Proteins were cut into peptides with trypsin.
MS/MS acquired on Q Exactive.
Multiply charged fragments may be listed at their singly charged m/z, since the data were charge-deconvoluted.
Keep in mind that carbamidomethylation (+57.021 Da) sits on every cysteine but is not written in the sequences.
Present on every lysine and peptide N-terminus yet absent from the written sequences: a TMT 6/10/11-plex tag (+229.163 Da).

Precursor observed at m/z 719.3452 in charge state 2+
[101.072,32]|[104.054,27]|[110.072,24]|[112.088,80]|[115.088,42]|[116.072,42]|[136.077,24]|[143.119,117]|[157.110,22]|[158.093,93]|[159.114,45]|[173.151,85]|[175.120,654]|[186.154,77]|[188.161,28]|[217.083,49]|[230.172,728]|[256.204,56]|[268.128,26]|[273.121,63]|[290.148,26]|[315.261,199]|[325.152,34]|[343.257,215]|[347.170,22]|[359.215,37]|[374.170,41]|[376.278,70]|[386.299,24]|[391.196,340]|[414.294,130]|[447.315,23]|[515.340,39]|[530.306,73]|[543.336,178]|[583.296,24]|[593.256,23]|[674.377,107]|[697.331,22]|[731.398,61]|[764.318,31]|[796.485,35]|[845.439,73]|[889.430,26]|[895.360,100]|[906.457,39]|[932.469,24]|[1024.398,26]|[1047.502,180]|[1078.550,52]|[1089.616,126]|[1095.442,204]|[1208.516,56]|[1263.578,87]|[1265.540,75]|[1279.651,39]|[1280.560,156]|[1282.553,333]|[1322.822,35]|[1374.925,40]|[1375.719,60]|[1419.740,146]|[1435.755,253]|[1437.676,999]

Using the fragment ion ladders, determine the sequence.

Charge 2+ and m/z 719.3452 put the neutral mass of the precursor at 1436.676 Da.

y ladder, starting at 19.018 for water plus a proton, read from the C-terminus:
y1 175.120: +156.102 = R
y2 290.148: +115.028 = D
y3 391.196: +101.048 = T
y5 593.256: +202.060 = a gap that may be A + M, or D + S (this step gives no order)
y7 764.318: +171.062 = a gap that may be G + N (this step gives no order)
y8 895.360: +131.042 = M
y9 1024.398: +129.038 = E
y10 1095.442: +71.044 = A
Beyond the last y ion, up to the whole peptide (MH+): 342.24 = L/I with the terminal +229.16

b ions read from the N-terminal end; the starting point is a proton (1.007):
b1 343.257: +342.250 = L/I with the terminal +229.16
b2 414.294: +71.037 = A
b3 543.336: +129.042 = E
b4 674.377: +131.041 = M
b5 731.398: +57.021 = G
b6 845.439: +114.041 = N
b7 932.469: +87.030 = S
b8 1047.502: +115.033 = D
b10 1263.578: +216.076 = a gap that may be D + T, or E + S (this step gives no order)
From: last b ion; to: whole peptide (MH+ - H2O); difference: 156.09 = R

Matched to IAEMGNSDTDR, 1436.677 Da calc. Note that the steps do not separate L from I.

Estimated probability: 99%
What each peak is: 104.054 [imm M], 112.088 [imm R-NH3], 157.110 [y1-H2O], 158.093 [y1-NH3], 175.120 [y1], 217.083 [internal-DT], 230.172 [whole tag], 273.121 [y2-NH3], 290.148 [y2], 315.261 [a1], 343.257 [b1], 374.170 [y3-NH3], 386.299 [a2], 391.196 [y3], 414.294 [b2], 515.340 [a3], 543.336 [b3], 593.256 [y5], 674.377 [b4], 731.398 [b5], 764.318 [y7], 845.439 [b6], 895.360 [y8], 932.469 [b7], 1024.398 [y9], 1047.502 [b8], 1095.442 [y10], 1263.578 [b10]